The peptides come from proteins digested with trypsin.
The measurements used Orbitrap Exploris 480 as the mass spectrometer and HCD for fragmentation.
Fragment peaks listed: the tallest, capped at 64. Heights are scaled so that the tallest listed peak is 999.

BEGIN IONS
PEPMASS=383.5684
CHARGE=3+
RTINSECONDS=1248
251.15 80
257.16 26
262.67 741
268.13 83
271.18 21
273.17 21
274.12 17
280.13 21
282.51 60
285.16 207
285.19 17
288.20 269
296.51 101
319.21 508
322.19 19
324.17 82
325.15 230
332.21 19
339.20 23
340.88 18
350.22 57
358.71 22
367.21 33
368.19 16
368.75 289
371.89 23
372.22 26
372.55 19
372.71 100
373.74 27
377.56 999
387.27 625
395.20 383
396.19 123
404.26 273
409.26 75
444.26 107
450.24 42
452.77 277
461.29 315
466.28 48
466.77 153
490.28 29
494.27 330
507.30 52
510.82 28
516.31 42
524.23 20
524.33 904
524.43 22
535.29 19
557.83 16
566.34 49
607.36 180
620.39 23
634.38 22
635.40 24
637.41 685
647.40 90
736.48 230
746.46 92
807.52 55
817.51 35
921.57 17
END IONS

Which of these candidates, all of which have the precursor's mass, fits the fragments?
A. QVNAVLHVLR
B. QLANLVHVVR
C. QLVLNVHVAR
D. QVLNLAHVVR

A, peptide QVNAVLHVLR. The counts of b and y ions that match are 13 for A, 1 for B, 1 for C and 3 for D.

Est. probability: 99%
Explained peaks: y2 at 288.20 | y3 at 387.27 | y4 at 524.33 | y4^2+ at 262.67 | y5 at 637.41 | y5^2+ at 319.21 | y6 at 736.48 | y6^2+ at 368.75 | y7 at 807.52 | y7^2+ at 404.26 | y8 at 921.57 | y8^2+ at 461.29 | y9^2+ at 510.82 | y9^3+ at 340.88 | y2-17 at 271.18 | y4-17 at 507.30 | y5-17 at 620.39 | y8-17^2+ at 452.77 | b3-18 at 324.17 | b3-17 at 325.15 | b4-18 at 395.20 | b5-18 at 494.27 | b6-18 at 607.36 | b7-18^2+ at 372.71 | precursor-18^3+ at 377.56 | internal LH at 251.15 | internal VNA at 285.16 | internal VLH at 350.22